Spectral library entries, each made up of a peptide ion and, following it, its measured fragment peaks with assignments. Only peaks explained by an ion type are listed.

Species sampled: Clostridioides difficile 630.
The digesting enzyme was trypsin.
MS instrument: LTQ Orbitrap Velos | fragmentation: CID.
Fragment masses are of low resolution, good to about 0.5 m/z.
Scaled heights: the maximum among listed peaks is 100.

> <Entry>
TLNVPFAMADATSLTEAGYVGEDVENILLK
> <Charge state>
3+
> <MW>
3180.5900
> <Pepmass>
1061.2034
 ProductMz    int [%] annotation
     428.3         10       b(4)
     600.5          9       y(5)
     729.5         13       y(6)
     828.7          8       y(7)
     858.7         10 b(17)-H2O 2+
     874.5         13       b(8)
     896.1         24   b(18) 2+
     943.6         17       y(8)
     945.6          9       b(9)
     968.8          8 b(19)-H2O 2+
     975.8          9   y(18) 2+
     977.4         32   b(19) 2+
    1027.2         38   b(20) 2+
    1043.5         23  b(10)-NH3
    1072.7         16       y(9)
    1129.6         91      y(10)
    1130.8         29 y(10) iso1
    1220.5         13   y(23) 2+
    1227.1          8   b(24) 2+
    1228.8         49      y(11)
    1229.9         22 y(11) iso1
    1232.8         14      b(12)
    1233.8          9 b(12) iso1
    1319.7          9      b(13)
    1377.8         48   y(26) 2+
    1391.9         11      y(12)
    1396.5         11 b(27)-H2O 2+
    1405.5        100   b(27) 2+
    1414.9         13  b(14)-H2O
    1427.7          9   y(27) 2+
    1432.8         13      b(14)
    1433.9         10 b(14) iso1
    1449.0         25      y(13)
    1461.7         23   b(28) 2+
    1518.3         24   b(29) 2+
    1663.0         20      b(16)
    1663.9         10 b(16) iso1
    1791.1         10      b(18)
//
Confidence: 0.99

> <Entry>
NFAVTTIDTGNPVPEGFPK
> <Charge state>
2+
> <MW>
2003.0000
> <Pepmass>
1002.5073
 ProductMz    int [%] annotation
     333.2          6       b(3)
     432.2          7       b(4)
     616.4          4   b(6)-H2O
     674.4        100       y(6)
     675.4         35  y(6) iso1
     729.5         18   b(7)-H2O
     747.4          8       b(7)
     773.4          4       y(7)
     836.6         10   y(16) 2+
     862.4         10       b(8)
     870.6         66       y(8)
     871.6         22  y(8) iso1
     984.7         50       y(9)
     985.5         22  y(9) iso1
     993.7          5 parent-H2O 2+
    1020.6          5      b(10)
    1041.6         34      y(10)
    1042.5         15 y(10) iso1
    1116.7          9  b(11)-H2O
    1134.6         32      b(11)
    1135.7         14 b(11) iso1
    1142.6         19      y(11)
    1143.7          9 y(11) iso1
    1239.7          8  y(12)-H2O
    1240.7          8  y(12)-NH3
    1257.7         54      y(12)
    1258.7         27 y(12) iso1
    1313.8         24  b(13)-NH3
    1314.7          8 b(13)-NH3 iso1
    1330.7         56      b(13)
    1331.8         41 b(13) iso1
    1370.9         19      y(13)
    1371.8         12 y(13) iso1
    1471.8          9      y(14)
    1473.0          6 y(14) iso1
    1556.9         10      b(15)
    1557.9          7 b(15) iso1
    1573.0         24      y(15)
    1573.9         16 y(15) iso1
    1760.9         23      b(17)
    1762.0         17 b(17) iso1
//
Confidence: 0.99